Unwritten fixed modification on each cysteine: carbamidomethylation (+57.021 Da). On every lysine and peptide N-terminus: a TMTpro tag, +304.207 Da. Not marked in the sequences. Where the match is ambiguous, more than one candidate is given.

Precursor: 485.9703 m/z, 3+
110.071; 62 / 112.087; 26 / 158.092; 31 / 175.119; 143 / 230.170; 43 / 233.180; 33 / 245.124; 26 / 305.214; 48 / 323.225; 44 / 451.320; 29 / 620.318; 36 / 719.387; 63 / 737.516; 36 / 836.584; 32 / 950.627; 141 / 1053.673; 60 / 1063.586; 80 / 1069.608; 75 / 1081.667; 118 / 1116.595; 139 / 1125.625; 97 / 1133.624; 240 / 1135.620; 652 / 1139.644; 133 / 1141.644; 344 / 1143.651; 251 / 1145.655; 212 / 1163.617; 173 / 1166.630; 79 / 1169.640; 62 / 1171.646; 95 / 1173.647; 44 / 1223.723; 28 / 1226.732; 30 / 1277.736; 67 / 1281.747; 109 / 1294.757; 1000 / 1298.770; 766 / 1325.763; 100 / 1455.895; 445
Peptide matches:
- KVNMISR (confidence 90%)
Elemental formula: C51[13C]14H116N14[15N]4O16S
Share of listed intensity explained: 19%
Neutral mass: 1454.889 Da
Residues the ladder does not order: I5-S6
Labelled peaks: y1 at 175.119, y5 at 620.318, y6 at 719.387, b1 at 737.516, b2 at 836.584, b3 at 950.627, b4 at 1081.667, y1-NH3 at 158.092, y2-NH3 at 245.124, a4 at 1053.673, precursor at 1455.895, imm(R-NH3) at 112.087, tag ion at 305.214

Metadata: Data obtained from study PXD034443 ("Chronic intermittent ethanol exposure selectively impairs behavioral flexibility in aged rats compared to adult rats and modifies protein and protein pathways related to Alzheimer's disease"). The biological source of the sample is Rattus norvegicus. Sample details: material: hippocampus; time: aged (70 weeks old at start); tmt mix: ethanol gavage and water gavage rats; fraction: 19. The enzyme used for digestion was trypsin. Instrument | Q Exactive HF.